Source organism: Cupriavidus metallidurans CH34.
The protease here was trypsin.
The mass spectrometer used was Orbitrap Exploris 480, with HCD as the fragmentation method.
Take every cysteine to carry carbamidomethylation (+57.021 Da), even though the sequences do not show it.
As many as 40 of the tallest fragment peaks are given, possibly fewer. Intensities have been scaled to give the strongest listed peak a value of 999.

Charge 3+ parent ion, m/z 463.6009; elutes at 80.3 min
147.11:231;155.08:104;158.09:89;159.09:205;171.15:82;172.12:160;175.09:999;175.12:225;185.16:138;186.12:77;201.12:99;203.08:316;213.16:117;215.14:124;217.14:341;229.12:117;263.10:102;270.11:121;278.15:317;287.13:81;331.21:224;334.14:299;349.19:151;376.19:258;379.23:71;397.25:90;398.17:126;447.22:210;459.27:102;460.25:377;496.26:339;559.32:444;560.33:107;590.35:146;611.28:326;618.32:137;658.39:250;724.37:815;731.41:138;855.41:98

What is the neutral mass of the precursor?
Neutral mass: 1387.781 Da; formula: (m/z − 1.00728) × 3.

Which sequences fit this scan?
GKGEFVLVVEGVR, 0.99

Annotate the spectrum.
158.09 y1-NH3+
175.12 y1+
186.12 b2+
331.21 y3+
334.14 internal GEF
376.19 internal EFV
460.25 y4+
559.32 y5+
618.32 b6+
658.39 y6+
731.41 b7+
Probably co-isolated: AMLDFAMK (2+), giving y1+ 147.11, b2+ 203.08, y2+ 278.15, y3+ 349.19, y4+ 496.26, y5+ 611.28, y6+ 724.37, y7+ 855.41